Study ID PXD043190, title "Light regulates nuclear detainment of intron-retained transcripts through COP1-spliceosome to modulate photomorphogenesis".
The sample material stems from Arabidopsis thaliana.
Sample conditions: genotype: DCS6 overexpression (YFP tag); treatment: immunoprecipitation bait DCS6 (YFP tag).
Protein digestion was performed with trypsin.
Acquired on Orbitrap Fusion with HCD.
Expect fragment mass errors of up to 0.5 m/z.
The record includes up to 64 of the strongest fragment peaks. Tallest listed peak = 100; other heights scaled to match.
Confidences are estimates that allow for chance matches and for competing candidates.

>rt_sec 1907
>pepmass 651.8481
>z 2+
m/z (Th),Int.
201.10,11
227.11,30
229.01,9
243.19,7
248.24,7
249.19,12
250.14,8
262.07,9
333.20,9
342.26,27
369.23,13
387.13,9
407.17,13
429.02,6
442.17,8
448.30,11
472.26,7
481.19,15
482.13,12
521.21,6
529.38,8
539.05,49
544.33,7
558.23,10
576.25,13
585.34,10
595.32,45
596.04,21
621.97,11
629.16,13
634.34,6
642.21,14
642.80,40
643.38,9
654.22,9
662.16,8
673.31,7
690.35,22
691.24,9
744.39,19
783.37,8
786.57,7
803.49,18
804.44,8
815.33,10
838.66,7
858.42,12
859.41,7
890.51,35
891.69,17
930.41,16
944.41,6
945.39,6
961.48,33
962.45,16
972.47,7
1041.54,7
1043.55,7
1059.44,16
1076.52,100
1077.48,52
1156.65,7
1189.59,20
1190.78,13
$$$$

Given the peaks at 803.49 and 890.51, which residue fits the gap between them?
The interval measures 87.02 and matches serine (S), residue mass 87.03.

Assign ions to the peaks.
y2 +DK at 262.07, y3 +A at 333.20, y4 +D at 448.30, y5 +K at 576.25, y6 +N at 690.35, y7 +L at 803.49, y8 +S at 890.51, y9 +A at 961.48, y9²⁺ at 481.19, y10 +D at 1076.52, y10²⁺ at 539.05, y11 +L at 1189.59, b2 +IL at 227.11, b3 +D at 342.26, b10 at 1041.54, b11 +D at 1156.65, y5-H2O at 558.23, y6-NH3 at 673.31, y9-NH3 at 944.41, a5 at 472.26, a6 at 585.34, y11²⁺ or b6-H2O at 595.32, parent-H2O²⁺ at 642.80, y6 13C at 691.24, y7 13C at 804.44, y8 13C at 891.69, y9 13C at 962.45, y10 13C at 1077.48, y11 13C at 1190.78

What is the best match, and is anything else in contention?
ILDASLNKDADK
Confidence: high, 99%

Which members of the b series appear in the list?
b2, b3, b10 and b11.

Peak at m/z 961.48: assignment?
The ion y9 accounts for m/z 961.48: the last 9 residues (ASLNKDADK), charge 1+.

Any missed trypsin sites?
Uncut after K8; total 1.

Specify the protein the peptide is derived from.
Annexin D4 (ANN4, Q9ZVJ6), residues 249 to 260; it is shared, with other genes numbering 2.